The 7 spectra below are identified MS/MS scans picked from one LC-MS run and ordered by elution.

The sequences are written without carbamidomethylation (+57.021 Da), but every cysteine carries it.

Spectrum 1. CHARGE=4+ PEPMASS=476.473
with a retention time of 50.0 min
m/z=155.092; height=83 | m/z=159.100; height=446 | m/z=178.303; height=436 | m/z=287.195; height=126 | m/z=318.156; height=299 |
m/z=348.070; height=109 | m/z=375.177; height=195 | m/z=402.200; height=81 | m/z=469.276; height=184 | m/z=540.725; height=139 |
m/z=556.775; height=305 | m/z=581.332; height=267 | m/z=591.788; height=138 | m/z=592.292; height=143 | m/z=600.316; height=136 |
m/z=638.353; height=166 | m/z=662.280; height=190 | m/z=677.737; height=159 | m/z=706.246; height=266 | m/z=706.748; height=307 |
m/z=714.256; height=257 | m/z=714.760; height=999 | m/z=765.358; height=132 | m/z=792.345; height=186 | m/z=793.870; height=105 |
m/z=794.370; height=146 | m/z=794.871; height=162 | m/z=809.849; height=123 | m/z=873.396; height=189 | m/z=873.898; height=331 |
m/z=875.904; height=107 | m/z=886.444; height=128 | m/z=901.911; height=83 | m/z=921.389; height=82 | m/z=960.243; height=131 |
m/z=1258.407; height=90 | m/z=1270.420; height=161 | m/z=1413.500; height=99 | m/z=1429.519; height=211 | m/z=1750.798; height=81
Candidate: HYGAVSCEGCKGFFKR
Assignment confidence: 0.99
Formula: C83H123N25O23S2 | Taxon: Homo sapiens | Order not shown by the fragments: A4-C7, G9-K11
Annotated peaks: {"155.092": "c1", "159.100": "z1", "287.195": "z2", "318.156": "c2", "375.177": "c3", "556.775": "z9++", "581.332": "z4", "638.353": "z5", "662.280": "c12++", "765.358": "z13++", "792.345": "c7", "793.870": "z14++", "794.370": "z14++ isotope", "794.871": "z14++ 2nd isotope", "873.396": "c15++", "873.898": "c15++ isotope", "921.389": "c8", "1750.798": "z15+H"}

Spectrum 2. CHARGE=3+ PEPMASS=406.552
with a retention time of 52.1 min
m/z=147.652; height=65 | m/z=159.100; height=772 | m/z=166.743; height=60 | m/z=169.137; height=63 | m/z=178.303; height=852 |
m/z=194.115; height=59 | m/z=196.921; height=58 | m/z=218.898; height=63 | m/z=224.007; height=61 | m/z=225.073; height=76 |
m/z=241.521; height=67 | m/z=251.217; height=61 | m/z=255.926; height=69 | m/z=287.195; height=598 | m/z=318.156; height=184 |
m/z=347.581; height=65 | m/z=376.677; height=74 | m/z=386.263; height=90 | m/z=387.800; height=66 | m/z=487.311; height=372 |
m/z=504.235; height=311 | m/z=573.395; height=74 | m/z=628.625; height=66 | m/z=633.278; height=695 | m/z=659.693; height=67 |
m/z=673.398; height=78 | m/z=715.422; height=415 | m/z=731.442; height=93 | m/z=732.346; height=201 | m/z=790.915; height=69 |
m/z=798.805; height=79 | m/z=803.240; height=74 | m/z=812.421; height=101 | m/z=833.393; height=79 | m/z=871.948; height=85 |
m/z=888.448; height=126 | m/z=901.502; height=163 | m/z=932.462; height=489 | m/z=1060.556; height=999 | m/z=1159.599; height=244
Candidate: HYWEVTVKR
Assignment confidence: 0.99
Formula: C57H84N16O14 | Taxon: Homo sapiens | Order not shown by the fragments: H1-Y2
Annotated peaks: {"159.100": "z1", "287.195": "z2", "318.156": "c2", "386.263": "z3", "487.311": "z4", "504.235": "c3", "633.278": "c4", "715.422": "z6", "731.442": "y6", "732.346": "c5", "833.393": "c6", "901.502": "z7", "932.462": "c7", "1060.556": "c8"}

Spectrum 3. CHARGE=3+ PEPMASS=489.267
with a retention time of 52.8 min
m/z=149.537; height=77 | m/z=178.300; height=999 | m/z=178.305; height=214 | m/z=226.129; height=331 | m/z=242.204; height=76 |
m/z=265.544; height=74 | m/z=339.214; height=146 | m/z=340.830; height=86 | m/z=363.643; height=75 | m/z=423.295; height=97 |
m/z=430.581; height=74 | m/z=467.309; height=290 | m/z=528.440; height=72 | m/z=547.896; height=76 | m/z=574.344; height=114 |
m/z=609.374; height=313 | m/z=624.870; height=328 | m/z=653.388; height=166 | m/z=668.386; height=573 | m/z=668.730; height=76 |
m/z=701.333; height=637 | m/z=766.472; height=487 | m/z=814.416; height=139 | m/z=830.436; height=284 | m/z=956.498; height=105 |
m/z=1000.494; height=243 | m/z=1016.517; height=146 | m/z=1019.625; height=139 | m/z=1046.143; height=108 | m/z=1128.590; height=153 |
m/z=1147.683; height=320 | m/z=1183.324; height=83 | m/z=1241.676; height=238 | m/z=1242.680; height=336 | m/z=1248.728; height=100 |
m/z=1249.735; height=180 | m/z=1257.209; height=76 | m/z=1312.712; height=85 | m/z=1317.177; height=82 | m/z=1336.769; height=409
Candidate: HALKWIRPQTSE
Assignment confidence: 0.99
Formula: C66H104N20O18 | Taxon: Homo sapiens | Order not shown by the fragments: R7-P8
Annotated peaks: {"226.129": "c2", "339.214": "c3", "467.309": "c4", "574.344": "c9++", "624.870": "c10++", "653.388": "c5", "668.386": "c11++", "701.333": "z6", "766.472": "c6", "814.416": "z7", "830.436": "y7", "1000.494": "z8", "1016.517": "y8", "1019.625": "c8", "1128.590": "z9", "1147.683": "c9", "1241.676": "z10", "1242.680": "z10+H", "1248.728": "c10", "1312.712": "z11"}

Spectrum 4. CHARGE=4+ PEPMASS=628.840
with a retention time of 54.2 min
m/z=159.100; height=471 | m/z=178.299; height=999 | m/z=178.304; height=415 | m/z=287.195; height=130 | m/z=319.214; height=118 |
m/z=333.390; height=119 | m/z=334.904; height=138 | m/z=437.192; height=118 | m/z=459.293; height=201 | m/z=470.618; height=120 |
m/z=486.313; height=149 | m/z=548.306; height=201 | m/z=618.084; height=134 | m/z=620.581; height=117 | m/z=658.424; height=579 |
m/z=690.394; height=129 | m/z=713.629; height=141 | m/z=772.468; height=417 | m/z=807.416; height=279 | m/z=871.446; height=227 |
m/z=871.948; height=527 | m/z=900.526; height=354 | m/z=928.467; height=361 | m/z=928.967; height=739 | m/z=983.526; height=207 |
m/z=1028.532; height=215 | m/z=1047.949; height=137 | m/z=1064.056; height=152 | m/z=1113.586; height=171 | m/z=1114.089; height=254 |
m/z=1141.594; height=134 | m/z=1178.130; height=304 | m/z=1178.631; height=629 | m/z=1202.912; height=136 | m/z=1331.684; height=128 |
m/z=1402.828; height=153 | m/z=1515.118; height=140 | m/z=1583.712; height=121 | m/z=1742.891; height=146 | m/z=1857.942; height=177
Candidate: TIGVAAKNQQITHANNTVSNFKR
Assignment confidence: 0.90
Formula: C107H178N36O34 | Taxon: Homo sapiens | Order not shown by the fragments: T1-I2, G3-A5, A6-K7, Q10-H13, A14-S19, N20-F21
Annotated peaks: {"159.100": "z1", "287.195": "z2", "459.293": "c5", "548.306": "z4", "658.424": "c7", "690.394": "c13++", "772.468": "c8", "807.416": "z14++", "871.446": "z15++", "900.526": "c9", "928.467": "z16++", "928.967": "z16++ isotope", "983.526": "c19++", "1114.089": "c21++", "1141.594": "z21++", "1178.130": "c22++", "1178.631": "c22++ isotope", "1742.891": "z15+H"}

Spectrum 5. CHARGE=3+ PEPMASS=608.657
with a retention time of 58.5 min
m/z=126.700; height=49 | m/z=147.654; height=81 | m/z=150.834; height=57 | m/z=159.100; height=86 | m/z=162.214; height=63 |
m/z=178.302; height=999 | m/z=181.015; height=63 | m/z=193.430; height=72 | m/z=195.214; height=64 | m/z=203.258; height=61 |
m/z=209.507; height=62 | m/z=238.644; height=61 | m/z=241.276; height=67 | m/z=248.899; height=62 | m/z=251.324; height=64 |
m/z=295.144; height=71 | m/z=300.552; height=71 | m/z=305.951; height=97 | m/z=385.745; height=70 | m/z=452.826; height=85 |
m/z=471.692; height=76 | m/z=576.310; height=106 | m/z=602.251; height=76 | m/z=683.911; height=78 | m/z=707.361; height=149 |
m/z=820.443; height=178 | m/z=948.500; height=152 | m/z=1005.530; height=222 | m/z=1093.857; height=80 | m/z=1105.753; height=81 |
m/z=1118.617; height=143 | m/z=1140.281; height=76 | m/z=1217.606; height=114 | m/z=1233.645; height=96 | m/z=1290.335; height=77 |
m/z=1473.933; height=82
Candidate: SQNTKISTQLDFASKR
Assignment confidence: 0.90
Formula: C77H130N24O27 | Taxon: Homo sapiens | Order not shown by the fragments: S1-K5, I6-T8, F12-K15
Annotated peaks: {"159.100": "z1", "576.310": "c5", "707.361": "z6", "820.443": "z7", "948.500": "z8", "1005.530": "c9", "1118.617": "c10", "1233.645": "c11"}

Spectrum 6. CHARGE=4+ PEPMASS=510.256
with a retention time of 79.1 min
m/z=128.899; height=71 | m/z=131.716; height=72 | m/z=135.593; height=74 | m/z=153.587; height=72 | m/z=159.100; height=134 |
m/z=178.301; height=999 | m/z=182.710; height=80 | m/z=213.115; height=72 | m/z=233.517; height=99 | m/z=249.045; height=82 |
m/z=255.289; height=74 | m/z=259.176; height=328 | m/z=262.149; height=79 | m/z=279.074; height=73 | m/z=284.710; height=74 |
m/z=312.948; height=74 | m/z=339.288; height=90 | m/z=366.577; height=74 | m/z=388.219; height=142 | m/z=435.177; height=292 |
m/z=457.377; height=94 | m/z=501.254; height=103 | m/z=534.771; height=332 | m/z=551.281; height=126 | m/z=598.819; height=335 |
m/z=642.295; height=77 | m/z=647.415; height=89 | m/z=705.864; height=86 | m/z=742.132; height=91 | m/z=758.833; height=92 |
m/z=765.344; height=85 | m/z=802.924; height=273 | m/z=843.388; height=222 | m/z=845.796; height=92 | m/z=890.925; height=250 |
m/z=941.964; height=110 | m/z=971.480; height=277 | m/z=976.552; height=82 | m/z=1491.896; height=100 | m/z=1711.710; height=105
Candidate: QIEYEYKLAQALHEM(ox)R
Assignment confidence: 0.90
Formula: C90H140N24O28S | Taxon: Homo sapiens | Order not shown by the fragments: Q1-I2, E5-Y6, L8-H13, E14-M15
Annotated peaks: {"159.100": "z1", "259.176": "c2", "388.219": "c3", "435.177": "z3", "534.771": "z9++", "551.281": "c4", "598.819": "z10++", "802.924": "c13++", "843.388": "c6", "890.925": "z14++", "971.480": "c7"}

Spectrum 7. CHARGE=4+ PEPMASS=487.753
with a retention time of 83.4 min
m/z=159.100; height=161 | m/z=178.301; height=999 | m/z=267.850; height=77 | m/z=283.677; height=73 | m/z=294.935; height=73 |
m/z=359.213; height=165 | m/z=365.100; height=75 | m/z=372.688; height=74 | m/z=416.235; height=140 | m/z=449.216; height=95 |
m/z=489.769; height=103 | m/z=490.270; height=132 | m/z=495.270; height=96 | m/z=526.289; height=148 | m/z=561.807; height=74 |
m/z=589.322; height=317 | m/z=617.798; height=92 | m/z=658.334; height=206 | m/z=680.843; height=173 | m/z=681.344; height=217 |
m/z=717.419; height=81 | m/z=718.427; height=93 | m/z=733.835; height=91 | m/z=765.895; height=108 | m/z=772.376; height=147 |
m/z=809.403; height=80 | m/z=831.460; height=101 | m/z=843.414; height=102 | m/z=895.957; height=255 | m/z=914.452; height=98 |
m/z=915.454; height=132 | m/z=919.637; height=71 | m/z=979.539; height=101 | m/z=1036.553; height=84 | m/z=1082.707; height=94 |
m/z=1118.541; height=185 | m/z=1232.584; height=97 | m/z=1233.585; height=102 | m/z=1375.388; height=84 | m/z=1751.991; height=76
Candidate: KWYYNAAGFNKLGLM(ox)R
Assignment confidence: 0.99
Formula: C91H134N24O22S | Taxon: Homo sapiens | Order not shown by the fragments: K1-W2, L12-G13, L14-M15
Annotated peaks: {"159.100": "z1", "359.213": "z6++", "416.235": "z7++", "489.769": "z8++", "495.270": "c3", "589.322": "z5", "658.334": "c4", "680.843": "c11++", "681.344": "c11++ isotope", "717.419": "z6", "718.427": "z6+H", "765.895": "c13++", "772.376": "c5", "809.403": "z14++", "831.460": "z7", "843.414": "c6", "895.957": "c15++", "914.452": "c7", "979.539": "z8+H", "1036.553": "z9+H", "1118.541": "c9", "1232.584": "c10", "1233.585": "c10 isotope"}

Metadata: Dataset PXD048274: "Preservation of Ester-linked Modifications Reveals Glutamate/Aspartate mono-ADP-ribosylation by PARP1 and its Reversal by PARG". Organism: Homo sapiens. HPF1KO U2OS cells, 2 mM H2O2 10 min; whole cell or nuclear soluble lysate; acidic Arg-C Ultra digestion (pH 5, 3 h); anti-mono-ADPr peptide IP; Orbitrap Fusion Lumos with FAIMS, adenine-ion-triggered HCD or ETD fragmentation. Sample details: strain: U2OS; material: cells; genotype: HPF1 knockout; treatment: hydrogen peroxide; dose: 2 mM; time: 10 min; extract: whole cell lysate, mono-ADP-ribose peptide enrichment. The digest was prepared with trypsin. Mass spectrometer: Orbitrap Fusion Lumos. Fragmentation method: ETD.